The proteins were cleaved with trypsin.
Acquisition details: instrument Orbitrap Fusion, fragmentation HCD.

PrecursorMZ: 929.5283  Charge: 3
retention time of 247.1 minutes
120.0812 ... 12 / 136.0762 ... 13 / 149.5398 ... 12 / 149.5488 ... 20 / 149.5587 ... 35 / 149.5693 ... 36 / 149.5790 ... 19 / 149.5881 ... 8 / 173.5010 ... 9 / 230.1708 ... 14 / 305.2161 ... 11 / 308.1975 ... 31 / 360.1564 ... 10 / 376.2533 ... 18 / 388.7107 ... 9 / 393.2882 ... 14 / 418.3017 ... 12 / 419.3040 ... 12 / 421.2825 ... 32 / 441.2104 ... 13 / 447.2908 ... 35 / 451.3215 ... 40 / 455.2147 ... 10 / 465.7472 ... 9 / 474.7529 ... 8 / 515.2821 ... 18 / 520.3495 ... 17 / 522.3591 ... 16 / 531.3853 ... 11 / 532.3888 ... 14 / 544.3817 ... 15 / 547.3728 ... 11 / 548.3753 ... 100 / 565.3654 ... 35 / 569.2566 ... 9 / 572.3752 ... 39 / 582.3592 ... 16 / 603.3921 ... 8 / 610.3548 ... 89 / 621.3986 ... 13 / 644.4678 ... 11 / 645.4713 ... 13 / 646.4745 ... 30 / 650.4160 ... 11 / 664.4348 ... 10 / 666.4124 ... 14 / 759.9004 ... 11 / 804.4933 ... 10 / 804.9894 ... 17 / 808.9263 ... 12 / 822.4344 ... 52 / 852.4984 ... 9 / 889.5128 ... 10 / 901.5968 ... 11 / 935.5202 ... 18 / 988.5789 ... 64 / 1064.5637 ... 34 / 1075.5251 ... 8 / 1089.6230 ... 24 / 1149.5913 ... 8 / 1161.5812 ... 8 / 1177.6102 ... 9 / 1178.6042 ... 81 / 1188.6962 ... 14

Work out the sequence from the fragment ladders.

The precursor ion (m/z 929.5283, charge 3+) has a neutral mass of 2785.563 Da.

We read the y series from the C-terminus, starting from water plus a proton (19.018):
y1 451.3215: +432.3037 = K(+304.21)
y2 548.3753: +97.0538 = P
y4 804.4933: +256.1180 = a gap consistent with Q + Q
y6 988.5789: +184.0856 = a gap (could be P + S, in either order)
y7 1089.6230: +101.0441 = T
y8 1188.6962: +99.0732 = V
Mass difference, last y ion to MH+: 1597.87 = residues left unassigned

b ions: N-terminus first, starting mass one proton (1.007):
b1 376.2533: +375.2460 = A with the terminal +304.21
b2 447.2908: +71.0375 = A
b3 610.3548: +163.0640 = Y
b5 822.4344: +212.0796 = a gap (could be D + P, in either order)
b6 935.5202: +113.0858 = L/I
b7 1064.5637: +129.0435 = E
b8 1178.6042: +114.0405 = N

Given the precursor mass, the b ion at 1178.6042 and the y ion at 1188.6962 break bonds that are 420.28 apart: residues left unassigned

Result: [TMTpro]-AAY{212.0796}LEN{420.28}VT{184.0856}{256.1180}PK[TMTpro], incomplete where a mass is shown. I and L are not distinguished.

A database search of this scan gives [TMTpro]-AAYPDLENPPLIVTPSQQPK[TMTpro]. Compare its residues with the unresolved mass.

212.0796: PD, 212.080 by calculation
420.28: PPLI, 420.274 by calculation
184.0856: PS, 184.085 by calculation
256.1180: QQ, 256.117 by calculation
Peptide mass: 2785.551 Da (calculated).

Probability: 0.99
Annotation: 451.3215 = y1, 548.3753 = y2, 804.4933 = y4, 988.5789 = y6, 1089.6230 = y7, 1188.6962 = y8, 804.9894 = y12²⁺, 376.2533 = b1, 447.2908 = b2, 610.3548 = b3, 822.4344 = b5, 935.5202 = b6, 1064.5637 = b7, 1178.6042 = b8, 1161.5812 = b8-NH3, 582.3592 = a3, 308.1975 = int. PPL, 421.2825 = int. PPLI, 441.2104 = int. PSQQ, 455.2147 = int. PDLE, 520.3495 = int. PPLIV, 569.2566 = int. PDLEN, 621.3986 = int. PPLIVT, 136.0762 = imm(Y), 305.2161 = tag ion
Another precursor seems to contribute: [TMTpro]-GPIPGYGSGFSSGGMDYGMVGGK[TMTpro] (3+), giving 565.3654 = y3, 572.3752 = b3, 664.4348 = y4, 852.4984 = y6, 889.5128 = b6